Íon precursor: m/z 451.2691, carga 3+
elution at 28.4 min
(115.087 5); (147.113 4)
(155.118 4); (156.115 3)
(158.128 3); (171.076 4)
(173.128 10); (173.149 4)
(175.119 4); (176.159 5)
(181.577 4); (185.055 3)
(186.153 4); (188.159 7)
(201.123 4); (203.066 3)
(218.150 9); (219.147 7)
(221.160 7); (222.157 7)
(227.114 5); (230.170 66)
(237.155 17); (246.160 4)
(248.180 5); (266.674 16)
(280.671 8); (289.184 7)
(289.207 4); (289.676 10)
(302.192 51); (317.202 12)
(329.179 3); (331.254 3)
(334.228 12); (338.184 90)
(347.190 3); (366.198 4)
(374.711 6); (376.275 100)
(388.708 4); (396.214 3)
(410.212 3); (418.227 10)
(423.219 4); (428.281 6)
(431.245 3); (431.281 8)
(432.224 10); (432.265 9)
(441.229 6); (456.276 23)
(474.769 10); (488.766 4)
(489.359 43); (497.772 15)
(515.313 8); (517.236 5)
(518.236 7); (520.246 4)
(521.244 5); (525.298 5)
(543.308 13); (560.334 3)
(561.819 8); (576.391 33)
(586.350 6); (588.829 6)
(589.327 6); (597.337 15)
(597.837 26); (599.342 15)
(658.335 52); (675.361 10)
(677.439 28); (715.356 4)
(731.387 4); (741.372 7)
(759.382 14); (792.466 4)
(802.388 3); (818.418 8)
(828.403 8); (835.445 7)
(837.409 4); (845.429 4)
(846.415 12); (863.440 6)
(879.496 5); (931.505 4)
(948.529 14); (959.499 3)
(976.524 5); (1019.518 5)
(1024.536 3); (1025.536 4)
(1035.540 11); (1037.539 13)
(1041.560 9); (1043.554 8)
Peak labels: 376.275 y1 +K(+229.16) | 489.359 y2 +L | 576.391 y3 +S | 677.439 y4 +T | 792.466 y5 +D | 879.496 y6 +S | 317.202 b1 +(+229.16)-S | 237.155 b2(2+) +R | 560.334 b3 +S | 280.671 b3(2+) | 675.361 b4 +D | 338.184 b4(2+) | 388.708 b5(2+) +T | 863.440 b6 +S | 432.224 b6(2+) | 976.524 b7 +L | 488.766 b7(2+) | 431.245 y6-H2O(2+) | 456.276 b2-NH3 | 543.308 b3-NH3 | 658.335 b4-NH3 | 329.179 b4-H2O(2+) | 759.382 b5-NH3 | 845.429 b6-H2O | 846.415 b6-NH3 | 423.219 b6-H2O(2+) | 959.499 b7-NH3 | 289.207 a1 | 835.445 a6 | 948.529 a7 | 173.128 SL-CO internal | 185.055 SD-H2O internal | 201.123 SL internal | 203.066 SD internal | 230.170 cleaved tag
Rank 1: (+229.16)-SRSDTSLK(+229.16)
Confidence in the match: 99%
Other possibilities: none
Chemical formula: C51[13C]8H104N14[15N]2O19
Mass error: -1.3 ppm
Cleavages seen: 7 of 7
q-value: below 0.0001
Taxon: Mus musculus
Neutral mass: 1350.785 Da
Residues whose order the peaks leave open: none

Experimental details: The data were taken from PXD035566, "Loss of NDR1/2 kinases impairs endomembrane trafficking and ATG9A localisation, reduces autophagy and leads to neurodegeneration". Sampled organism(s): Mus musculus. Conditions of this sample: strain: C57BL/6J background; material: hippocampus; time: postnatal day 20; extract: total proteome (phospho-enrichment flow-through), high-pH reversed-phase fraction; tmt mix: 5 control and 5 Ndr1/2 double knockout hippocampi; fraction: high-pH fraction 4. enzyme=trypsin. Data were collected with HCD fragmentation on Orbitrap Eclipse.